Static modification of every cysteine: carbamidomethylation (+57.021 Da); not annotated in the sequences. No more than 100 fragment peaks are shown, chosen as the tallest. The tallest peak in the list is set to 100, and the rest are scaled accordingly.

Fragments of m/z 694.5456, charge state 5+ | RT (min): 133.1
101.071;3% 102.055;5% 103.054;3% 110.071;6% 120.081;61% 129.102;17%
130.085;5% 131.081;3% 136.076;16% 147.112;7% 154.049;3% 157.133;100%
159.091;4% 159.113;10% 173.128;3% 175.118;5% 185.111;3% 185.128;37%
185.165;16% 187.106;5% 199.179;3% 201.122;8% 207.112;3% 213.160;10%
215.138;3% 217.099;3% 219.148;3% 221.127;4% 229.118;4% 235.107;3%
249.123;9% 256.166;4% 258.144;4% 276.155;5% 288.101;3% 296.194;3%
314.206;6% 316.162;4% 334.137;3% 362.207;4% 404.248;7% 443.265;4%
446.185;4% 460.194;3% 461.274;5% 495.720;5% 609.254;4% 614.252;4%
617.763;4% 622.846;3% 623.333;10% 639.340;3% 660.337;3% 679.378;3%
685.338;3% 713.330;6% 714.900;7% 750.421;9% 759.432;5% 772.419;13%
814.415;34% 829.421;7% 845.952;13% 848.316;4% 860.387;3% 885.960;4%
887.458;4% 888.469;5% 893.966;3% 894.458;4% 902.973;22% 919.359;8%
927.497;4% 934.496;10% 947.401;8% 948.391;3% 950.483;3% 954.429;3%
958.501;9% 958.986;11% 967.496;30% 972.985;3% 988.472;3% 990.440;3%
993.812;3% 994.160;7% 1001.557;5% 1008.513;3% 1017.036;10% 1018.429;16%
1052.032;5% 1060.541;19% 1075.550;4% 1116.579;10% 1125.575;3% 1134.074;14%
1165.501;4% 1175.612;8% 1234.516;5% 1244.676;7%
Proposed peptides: {"AIASM(+15.99)PSHEYVFSVENFDALKDIENQLKEK": "near certain"}
Calculated monoisotopic mass: 3467.6919 Da | Precursor error: -0.1 ppm | Share of listed intensity explained: 64% | Bonds covered: 20 of 29 | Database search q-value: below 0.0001 | Protein: Integrin alpha-X (Itgax, Q9QXH4) | Residues: 304-333 | Observed mass: 3467.692 Da | Order not shown by the fragments: A1-I2, S4-M5, P6-V11, N25-L27
Peak labels:
147.112 y1
276.155 y2
404.248 y3
759.432 y6
888.469 y7
1001.557 y8
1116.579 y9
1244.676 y10
622.846 y10++
679.378 y11++
714.900 y12++
772.419 y13++
845.952 y14++
902.973 y15++
967.496 y16++
1017.036 y17++
1060.541 y18++
1134.074 y19++
993.812 y25+++
185.128 b2
256.166 b3
129.102 y1-H2O
130.085 y1-NH3
258.144 y2-H2O
893.966 y15-H2O++
894.458 y15-NH3++
958.501 y16-H2O++
958.986 y16-NH3++
1008.513 y17-NH3++
1052.032 y18-NH3++
1125.575 y19-NH3++
954.429 b17-H2O++
157.133 a2
159.113 internal-SV-CO
187.106 internal-SV
201.122 internal-VE-CO
207.112 internal-FS-CO
229.118 internal-VE
235.107 internal-FS
334.137 internal-FDA
614.252 internal-PSHEY
101.071 Imm-Q
102.055 Imm-E
110.071 Imm-H
120.081 Imm-F
136.076 Imm-Y

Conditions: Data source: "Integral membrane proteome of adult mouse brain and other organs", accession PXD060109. Sample from Mus musculus. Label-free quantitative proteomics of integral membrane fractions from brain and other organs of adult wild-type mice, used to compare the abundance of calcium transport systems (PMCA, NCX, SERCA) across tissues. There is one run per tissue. Experimental condition: genotype: wild type; material: spleen; extract: integral membrane fraction (carbonate-extracted); time: adult. Protease used: trypsin.